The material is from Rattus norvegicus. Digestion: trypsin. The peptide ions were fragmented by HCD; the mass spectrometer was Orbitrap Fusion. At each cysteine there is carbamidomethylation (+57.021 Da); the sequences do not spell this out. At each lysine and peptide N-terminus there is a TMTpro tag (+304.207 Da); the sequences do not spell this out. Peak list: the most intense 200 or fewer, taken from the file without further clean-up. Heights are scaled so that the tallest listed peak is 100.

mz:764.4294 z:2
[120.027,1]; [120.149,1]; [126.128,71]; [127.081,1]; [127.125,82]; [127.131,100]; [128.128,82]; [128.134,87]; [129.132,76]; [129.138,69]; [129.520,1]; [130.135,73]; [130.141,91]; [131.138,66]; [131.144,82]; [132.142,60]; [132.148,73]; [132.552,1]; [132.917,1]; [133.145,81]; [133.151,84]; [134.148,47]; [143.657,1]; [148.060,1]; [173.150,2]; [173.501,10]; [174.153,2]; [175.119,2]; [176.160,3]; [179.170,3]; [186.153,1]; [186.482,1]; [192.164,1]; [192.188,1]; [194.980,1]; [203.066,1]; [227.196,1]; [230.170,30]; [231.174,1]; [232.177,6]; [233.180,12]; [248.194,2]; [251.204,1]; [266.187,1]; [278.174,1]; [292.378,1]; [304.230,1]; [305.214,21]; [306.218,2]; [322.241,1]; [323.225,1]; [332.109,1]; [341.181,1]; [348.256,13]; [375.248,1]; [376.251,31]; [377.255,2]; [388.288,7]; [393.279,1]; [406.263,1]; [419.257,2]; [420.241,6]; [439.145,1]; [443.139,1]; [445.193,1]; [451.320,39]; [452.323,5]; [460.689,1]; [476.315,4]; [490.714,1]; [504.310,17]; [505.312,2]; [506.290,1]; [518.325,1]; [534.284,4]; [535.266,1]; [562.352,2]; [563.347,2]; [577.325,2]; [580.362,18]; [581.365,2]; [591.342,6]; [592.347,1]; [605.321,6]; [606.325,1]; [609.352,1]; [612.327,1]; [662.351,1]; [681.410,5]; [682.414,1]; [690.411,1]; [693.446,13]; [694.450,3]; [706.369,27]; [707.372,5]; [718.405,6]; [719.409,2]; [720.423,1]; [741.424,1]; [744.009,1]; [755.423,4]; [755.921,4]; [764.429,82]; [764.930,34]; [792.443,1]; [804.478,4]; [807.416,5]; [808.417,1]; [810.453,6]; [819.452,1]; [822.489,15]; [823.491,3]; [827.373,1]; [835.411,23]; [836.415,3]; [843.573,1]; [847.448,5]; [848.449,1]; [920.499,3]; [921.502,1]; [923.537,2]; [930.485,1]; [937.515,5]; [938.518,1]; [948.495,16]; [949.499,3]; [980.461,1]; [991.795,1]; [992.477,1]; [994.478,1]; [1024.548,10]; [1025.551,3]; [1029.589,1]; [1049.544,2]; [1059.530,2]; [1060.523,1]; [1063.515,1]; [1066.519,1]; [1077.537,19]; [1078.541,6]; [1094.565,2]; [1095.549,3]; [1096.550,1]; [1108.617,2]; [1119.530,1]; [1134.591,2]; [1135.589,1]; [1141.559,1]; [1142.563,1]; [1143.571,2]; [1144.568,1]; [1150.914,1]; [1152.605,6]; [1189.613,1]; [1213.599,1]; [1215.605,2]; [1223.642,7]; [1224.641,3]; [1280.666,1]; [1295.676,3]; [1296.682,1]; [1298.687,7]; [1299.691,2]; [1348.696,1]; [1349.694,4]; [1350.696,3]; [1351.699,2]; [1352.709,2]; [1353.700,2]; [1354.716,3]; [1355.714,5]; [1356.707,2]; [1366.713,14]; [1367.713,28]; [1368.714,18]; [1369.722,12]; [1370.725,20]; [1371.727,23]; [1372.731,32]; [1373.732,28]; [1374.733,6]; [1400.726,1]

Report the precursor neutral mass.
Evaluating 2 × (m/z − 1.00728) gives 1526.844 Da.

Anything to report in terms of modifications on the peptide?
No modifications to list.

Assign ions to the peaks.
451.320 [y1 +K]; 580.362 [y2 +E]; 693.446 [y3 +L]; 822.489 [y4 +E]; 937.515 [y5 +D]; 1024.548 [y6 +S]; 1152.605 [y7 +Q]; 376.251 [b1 +A]; 504.310 [b2 +Q]; 591.342 [b3 +S]; 706.369 [b4 +D]; 835.411 [b5 +E]; 948.495 [b6 +L]; 1077.537 [b7 +E]; 562.352 [y2-H2O]; 804.478 [y4-H2O]; 1134.591 [y7-H2O]; 930.485 [b6-H2O]; 1059.530 [b7-H2O]; 348.256 [a1]; 476.315 [a2]; 563.347 [a3]; 807.416 [a5]; 920.499 [a6]; 1049.544 [a7]; 755.423 [parent-H2O++]; 764.429 [parent++]; 203.066 [internal SD]; 332.109 [internal SDE]; 445.193 [internal SDEL]; 305.214 [whole tag]; 126.128 [reporter ion]; 127.125 [reporter ion]; 127.131 [reporter ion]; 128.128 [reporter ion]; 128.134 [reporter ion]; 129.132 [reporter ion]; 129.138 [reporter ion]; 130.135 [reporter ion]; 130.141 [reporter ion]; 131.138 [reporter ion]; 131.144 [reporter ion]; 132.142 [reporter ion]; 132.148 [reporter ion]; 133.145 [reporter ion]; 133.151 [reporter ion]; 134.148 [reporter ion]; 306.218 [whole tag iso1]; 377.255 [b1 iso1]; 452.323 [y1 iso1]; 505.312 [b2 iso1]; 581.365 [y2 iso1]; 592.347 [b3 iso1]; 694.450 [y3 iso1]; 707.372 [b4 iso1]; 755.921 [parent-H2O++ iso1]; 764.930 [parent++ iso1]; 808.417 [a5 iso1]; 823.491 [y4 iso1]; 836.415 [b5 iso1]; 921.502 [a6 iso1]; 938.518 [y5 iso1]; 949.499 [b6 iso1]; 1025.551 [y6 iso1]; 1078.541 [b7 iso1]; 1135.589 [y7-H2O iso1]

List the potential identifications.
1. AQSDELEK [0.99]

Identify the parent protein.
Formin 2 (Fmn2, A0A8I6AUE2), residues 1277 to 1284.

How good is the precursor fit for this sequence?
The error is +0.3 ppm, given a calculated m/z of 764.4291.

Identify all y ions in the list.
y1, y2, y3, y4, y5, y6 and y7.